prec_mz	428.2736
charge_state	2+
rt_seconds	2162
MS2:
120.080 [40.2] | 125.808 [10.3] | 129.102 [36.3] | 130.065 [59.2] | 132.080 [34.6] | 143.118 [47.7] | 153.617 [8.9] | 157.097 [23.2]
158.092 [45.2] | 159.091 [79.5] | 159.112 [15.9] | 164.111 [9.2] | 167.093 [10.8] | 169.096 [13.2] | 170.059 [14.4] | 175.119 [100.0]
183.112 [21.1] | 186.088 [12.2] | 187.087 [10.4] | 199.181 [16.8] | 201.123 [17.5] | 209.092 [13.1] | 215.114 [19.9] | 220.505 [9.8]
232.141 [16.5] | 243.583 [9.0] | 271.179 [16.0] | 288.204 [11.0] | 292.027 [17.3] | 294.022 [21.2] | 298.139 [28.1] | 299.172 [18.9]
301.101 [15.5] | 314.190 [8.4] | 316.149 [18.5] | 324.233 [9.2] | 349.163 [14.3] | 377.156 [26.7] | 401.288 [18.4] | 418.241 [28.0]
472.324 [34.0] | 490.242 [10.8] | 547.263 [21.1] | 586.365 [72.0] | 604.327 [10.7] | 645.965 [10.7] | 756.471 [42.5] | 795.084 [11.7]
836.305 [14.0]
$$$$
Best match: VGINALLR, 0.99
Elemental formula: C38H70N12O10; Calculated mass: 854.5338 Da; Cleavages seen: 7 of 7; Neutral mass: 854.533 Da; Residues the ladder does not order: none
Fragment annotation: a2 = 129.10, b2 = 157.10, y1-NH3 = 158.09, y1 = 175.12, y2-NH3 = 271.18, y2 = 288.20, INA internal = 299.17, y3 = 401.29, y4 = 472.32, y5 = 586.37, y7 = 756.47

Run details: Species listed for the study: Aeromonas bestiarum and Aeromonas rivuli. Sample details: strain: DSM 13956; material: culture supernatant (secretome); medium: M9 minimal medium with amorphous chitin 0.5 g/L. The digesting enzyme was trypsin. Instrument: Q Exactive HF (fragmentation by HCD).